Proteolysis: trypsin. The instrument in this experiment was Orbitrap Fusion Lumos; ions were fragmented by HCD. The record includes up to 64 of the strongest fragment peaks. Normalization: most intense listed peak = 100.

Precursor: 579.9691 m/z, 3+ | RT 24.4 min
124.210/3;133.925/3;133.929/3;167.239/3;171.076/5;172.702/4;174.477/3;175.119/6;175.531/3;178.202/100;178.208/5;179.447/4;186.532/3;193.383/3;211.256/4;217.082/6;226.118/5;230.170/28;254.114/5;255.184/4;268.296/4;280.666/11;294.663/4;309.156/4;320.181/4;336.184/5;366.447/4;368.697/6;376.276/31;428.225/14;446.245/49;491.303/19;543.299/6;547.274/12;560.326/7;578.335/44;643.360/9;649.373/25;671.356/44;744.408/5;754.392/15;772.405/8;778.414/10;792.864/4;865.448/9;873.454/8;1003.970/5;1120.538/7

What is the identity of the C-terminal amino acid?
K, lysine.

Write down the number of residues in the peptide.
Residue count: 12.

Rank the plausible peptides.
{"(+229.16)-SEPQTTSEASDK(+229.16)": 0.99}

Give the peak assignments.
446.245 b2, 578.335 y3, 671.356 b4, 376.276 y1, 230.170 cleaved tag, 649.373 y4, 491.303 y2, 754.392 b5-H2O, 280.666 y3-H2O++, 778.414 y5, 643.360 a4, 865.448 y6, 772.405 b5, 873.454 b6, 560.326 y3-H2O, 217.082 int. SE, 543.299 b3, 744.408 a5, 226.118 int. PQ